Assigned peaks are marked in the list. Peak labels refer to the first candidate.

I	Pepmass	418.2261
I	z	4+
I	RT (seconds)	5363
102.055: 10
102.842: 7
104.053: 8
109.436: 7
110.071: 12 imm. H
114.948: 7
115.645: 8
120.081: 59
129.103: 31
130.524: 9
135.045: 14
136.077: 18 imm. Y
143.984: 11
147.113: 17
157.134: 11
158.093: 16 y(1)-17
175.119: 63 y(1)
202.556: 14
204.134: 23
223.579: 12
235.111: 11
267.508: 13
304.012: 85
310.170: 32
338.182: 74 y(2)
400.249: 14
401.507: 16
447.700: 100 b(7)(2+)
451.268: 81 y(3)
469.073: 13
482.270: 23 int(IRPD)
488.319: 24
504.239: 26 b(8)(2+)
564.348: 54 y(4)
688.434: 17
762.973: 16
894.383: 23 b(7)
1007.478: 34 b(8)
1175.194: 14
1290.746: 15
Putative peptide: DC(+57.02)HIRPDLVLIYR, 99%
Modifications: carbamidomethylation on C2
Elemental formula: C74H120N22O20S
Calculated mass: 1668.8770 Da
Precursor error: -1.0 ppm
Matched intensity: 50%
Bonds covered: 6 of 12
Order not shown by the fragments: D1-D7

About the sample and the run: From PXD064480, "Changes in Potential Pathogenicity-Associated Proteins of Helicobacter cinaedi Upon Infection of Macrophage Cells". Sample: Helicobacter cinaedi CCUG 18818 = ATCC BAA-847. Proteome of Helicobacter cinaedi strain BAA-847 was profiled under standard culture conditions and after 24 h infection of M1-type macrophages derived from donor blood, to find proteins linked to pathogenicity and foam cell formation. The sample: strain: ATCC BAA-847. Peptides were generated by digestion with trypsin. MS used: Q Exactive HF.